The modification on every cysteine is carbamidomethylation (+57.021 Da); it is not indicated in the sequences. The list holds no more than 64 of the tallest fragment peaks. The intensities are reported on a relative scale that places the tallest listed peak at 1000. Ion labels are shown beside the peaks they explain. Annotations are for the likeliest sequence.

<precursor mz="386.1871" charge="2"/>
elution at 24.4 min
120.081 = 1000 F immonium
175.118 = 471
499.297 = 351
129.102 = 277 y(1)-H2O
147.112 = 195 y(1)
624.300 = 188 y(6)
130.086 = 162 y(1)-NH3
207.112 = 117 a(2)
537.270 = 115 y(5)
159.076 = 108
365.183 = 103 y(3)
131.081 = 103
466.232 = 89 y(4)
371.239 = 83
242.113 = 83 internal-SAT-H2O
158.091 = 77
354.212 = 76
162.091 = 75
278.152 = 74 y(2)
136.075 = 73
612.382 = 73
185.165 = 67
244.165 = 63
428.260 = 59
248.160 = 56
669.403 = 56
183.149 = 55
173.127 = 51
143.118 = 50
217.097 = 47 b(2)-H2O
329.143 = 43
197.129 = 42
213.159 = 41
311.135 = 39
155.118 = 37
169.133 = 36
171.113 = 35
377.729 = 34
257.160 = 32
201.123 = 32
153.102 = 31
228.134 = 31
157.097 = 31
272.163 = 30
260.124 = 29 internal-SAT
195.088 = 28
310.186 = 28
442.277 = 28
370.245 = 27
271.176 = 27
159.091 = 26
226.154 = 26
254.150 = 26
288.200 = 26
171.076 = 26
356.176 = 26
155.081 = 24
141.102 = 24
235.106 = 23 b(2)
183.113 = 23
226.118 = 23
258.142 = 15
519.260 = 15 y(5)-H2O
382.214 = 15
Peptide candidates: {"FSATSMK": "99%"}
PTMs: none; Chemical formula: C33H54N8O11S; Calculated mass: 770.3633 Da; Explained intensity: 47%; Backbone bonds with an ion: 6 of 6; Species: Mus musculus; Neutral mass: 770.360 Da

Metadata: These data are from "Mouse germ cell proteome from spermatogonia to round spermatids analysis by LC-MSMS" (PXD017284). Sample origin: Mus musculus. Experimental condition: material: male germ cells; fraction: fraction 3. Protease for the digest: trypsin. How were the spectra acquired? On Q Exactive HF, using HCD.